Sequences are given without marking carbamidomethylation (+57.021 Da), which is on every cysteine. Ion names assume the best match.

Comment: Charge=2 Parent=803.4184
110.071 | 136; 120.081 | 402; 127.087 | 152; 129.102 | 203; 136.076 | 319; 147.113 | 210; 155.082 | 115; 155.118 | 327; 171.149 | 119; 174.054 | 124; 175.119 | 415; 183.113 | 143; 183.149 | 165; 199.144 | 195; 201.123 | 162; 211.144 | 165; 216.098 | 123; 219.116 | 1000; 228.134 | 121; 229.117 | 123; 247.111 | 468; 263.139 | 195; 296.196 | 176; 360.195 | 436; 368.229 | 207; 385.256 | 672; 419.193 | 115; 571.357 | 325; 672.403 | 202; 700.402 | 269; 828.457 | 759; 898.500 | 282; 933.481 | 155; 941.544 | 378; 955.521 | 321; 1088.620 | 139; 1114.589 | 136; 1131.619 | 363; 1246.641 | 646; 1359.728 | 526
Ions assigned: {"y(1)": 175.119, "b(2)-CH4SO": 183.113, "int. PI-CO": 183.149, "int. LD-CO": 201.123, "int. PI": 211.144, "a(2)": 219.116, "int. LD": 229.117, "b(2)": 247.111, "b(3)-CH4SO": 296.196, "b(3)": 360.195, "y(3)-NH3": 368.229, "y(3)": 385.256, "int. LDW[Trp->Kynurenin]": 419.193, "y(5)": 571.357, "y(6)": 700.402, "y(7)": 828.457, "y(8)": 941.544, "y(9)-NH3": 1114.589, "y(9)": 1131.619, "y(10)": 1246.641, "y(11)": 1359.728}
Sequence: M[Oxidation]VLDW[Trp->Kynurenin]IQESVPIR
Est. probability: 90%
Alternative assignments: none in contention
Modified residues: oxidation on M1 and oxidation to kynurenine on W5
Chemical formula: C71H116N18O22S
Calculated monoisotopic mass: 1604.8232 Da
Precursor error: -0.6 ppm
Intensity explained: 67%
Cleavages seen: 9 of 12
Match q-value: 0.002

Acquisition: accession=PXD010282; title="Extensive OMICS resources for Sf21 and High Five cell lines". Organisms in this study: Spodoptera frugiperda and Trichoplusia ni. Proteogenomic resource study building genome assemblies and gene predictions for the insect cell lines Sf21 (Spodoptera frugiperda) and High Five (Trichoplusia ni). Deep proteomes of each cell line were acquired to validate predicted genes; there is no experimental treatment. The sample: strain: Sf21; material: cells; extract: tryptic peptides, high pH reversed-phase prefractionated; method: MaxQuant Andromeda peak list, HCD FTMS. Proteolytic enzyme: trypsin. Charge deconvolution was applied to those fragments whose charge was readable.